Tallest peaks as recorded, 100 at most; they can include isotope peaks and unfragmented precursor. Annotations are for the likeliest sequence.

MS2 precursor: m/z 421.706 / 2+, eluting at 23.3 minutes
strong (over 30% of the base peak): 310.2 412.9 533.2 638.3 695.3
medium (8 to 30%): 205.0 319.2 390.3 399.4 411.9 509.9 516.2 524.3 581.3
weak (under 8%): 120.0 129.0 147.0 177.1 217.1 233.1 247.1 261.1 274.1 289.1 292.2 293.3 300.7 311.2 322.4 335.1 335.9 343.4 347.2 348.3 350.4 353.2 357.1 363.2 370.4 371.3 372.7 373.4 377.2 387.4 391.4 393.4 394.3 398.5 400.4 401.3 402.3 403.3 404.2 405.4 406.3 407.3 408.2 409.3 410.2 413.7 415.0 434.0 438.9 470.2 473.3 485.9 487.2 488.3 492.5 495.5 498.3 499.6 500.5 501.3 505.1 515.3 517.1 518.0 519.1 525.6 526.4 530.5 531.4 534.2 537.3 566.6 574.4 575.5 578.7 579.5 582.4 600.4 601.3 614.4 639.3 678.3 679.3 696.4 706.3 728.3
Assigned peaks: 147.0 = y1 | 310.2 = y2 | 524.3 = y4 | 638.3 = y5 | 695.3 = y6 | 205.0 = b2 | 319.2 = b3 | 533.2 = b5 | 292.2 = y2-18 | 516.2 = b5-17 | 679.3 = b6-17 | 177.1 = a2 | 390.3 = a4 | 412.9 = parent-18^2 | 517.1 = b5-17 M+1 | 534.2 = b5 M+1 | 639.3 = y5 M+1
Likeliest peptide: FGNVDYK
Confidence: 0.95
Mods: none
Molecular formula: C39H55N9O12
Monoisotopic mass: 841.3970 Da
Explained intensity: 58%
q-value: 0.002

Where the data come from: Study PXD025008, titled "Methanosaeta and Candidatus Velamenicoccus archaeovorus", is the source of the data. Sample details: run type: fraction series; organism: Methanosaeta and Candidatus Velamenicoccus archaeovorus (enrichment culture); material: cells; medium: methanogenic medium with limonene as carbon source; fraction: gel slice 10. Proteolytic enzyme: trypsin. The measurements used LTQ Orbitrap Velos as the mass spectrometer and CID for fragmentation. Expect fragment mass errors of up to 0.5 m/z.